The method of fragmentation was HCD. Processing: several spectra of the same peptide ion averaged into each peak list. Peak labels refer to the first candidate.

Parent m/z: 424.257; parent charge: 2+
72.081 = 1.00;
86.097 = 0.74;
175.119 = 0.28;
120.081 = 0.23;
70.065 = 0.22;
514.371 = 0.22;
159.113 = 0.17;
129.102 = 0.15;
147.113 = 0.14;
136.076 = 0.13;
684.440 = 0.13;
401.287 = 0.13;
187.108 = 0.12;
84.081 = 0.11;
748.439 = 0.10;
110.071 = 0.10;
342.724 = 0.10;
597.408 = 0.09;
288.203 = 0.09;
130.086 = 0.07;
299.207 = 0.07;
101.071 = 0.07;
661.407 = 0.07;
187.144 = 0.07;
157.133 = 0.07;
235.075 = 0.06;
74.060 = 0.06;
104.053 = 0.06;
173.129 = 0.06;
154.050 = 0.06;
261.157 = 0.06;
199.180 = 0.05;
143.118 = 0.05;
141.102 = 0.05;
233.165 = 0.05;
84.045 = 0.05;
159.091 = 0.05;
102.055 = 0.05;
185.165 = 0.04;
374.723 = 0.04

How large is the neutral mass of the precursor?
846.499 Da, obtained as 2 × (m/z − 1.00728).

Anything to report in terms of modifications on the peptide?
Yep: oxidation on M3.

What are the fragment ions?
175.119 y1 +R, 288.203 y2 +I, 401.287 y3 +L, 514.371 y4 +L, 661.407 y5 +M[Oxidation], 748.439 y6 +S, 374.723 y6^2, 187.108 b2 +VS, 597.408 y5-CH4SO, 684.440 y6-CH4SO, 342.724 y6-CH4SO^2, 159.113 a2, 235.075 internal-SM[Oxidation], 72.081 V immonium, 86.097 L/I immonium, 104.053 M immonium

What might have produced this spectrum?
VSM[Oxidation]LLIR
Posterior probability: 0.99

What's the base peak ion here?
It is V immonium at m/z 72.081: the immonium ion of valine.